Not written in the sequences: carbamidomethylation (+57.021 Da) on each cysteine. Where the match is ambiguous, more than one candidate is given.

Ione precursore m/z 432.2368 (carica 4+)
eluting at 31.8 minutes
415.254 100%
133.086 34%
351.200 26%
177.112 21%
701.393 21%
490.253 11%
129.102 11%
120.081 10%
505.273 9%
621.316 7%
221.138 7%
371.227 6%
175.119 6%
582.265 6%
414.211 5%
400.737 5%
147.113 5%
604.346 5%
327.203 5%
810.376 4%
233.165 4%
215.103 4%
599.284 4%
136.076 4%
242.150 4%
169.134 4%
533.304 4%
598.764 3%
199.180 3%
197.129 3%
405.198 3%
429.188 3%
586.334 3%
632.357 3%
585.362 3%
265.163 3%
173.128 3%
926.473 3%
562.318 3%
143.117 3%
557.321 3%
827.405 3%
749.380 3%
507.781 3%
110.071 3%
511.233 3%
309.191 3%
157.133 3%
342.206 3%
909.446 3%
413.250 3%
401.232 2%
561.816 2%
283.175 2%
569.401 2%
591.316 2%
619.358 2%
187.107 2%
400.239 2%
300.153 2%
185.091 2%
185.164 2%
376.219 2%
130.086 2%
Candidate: QYHVAIDVVPVDSKR (prob. 0.99)
Theoretical neutral mass: 1724.9210 Da; Error: -1.7 ppm; Intensity explained: 30%; Backbone bonds with an ion: 11 of 14; Precursor neutral mass: 1724.918 Da
Fragment assignments: 175.12 y1; 505.27 y4; 604.35 y5; 701.39 y6; 351.20 y6++; 400.74 y7++; 507.78 y9++; 400.24 y11+++; 533.30 y14+++; 429.19 b3; 599.28 b5; 300.15 b5++; 827.41 b7; 414.21 b7++; 926.47 b8; 586.33 y5-H2O; 511.23 b4-NH3; 582.27 b5-NH3; 810.38 b7-NH3; 405.20 b7-H2O++; 909.45 b8-NH3; 110.07 immonium H; 136.08 immonium Y

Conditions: Recorded for this sample: run type: standard. Fragmentation method: HCD. Source: synthetic peptides.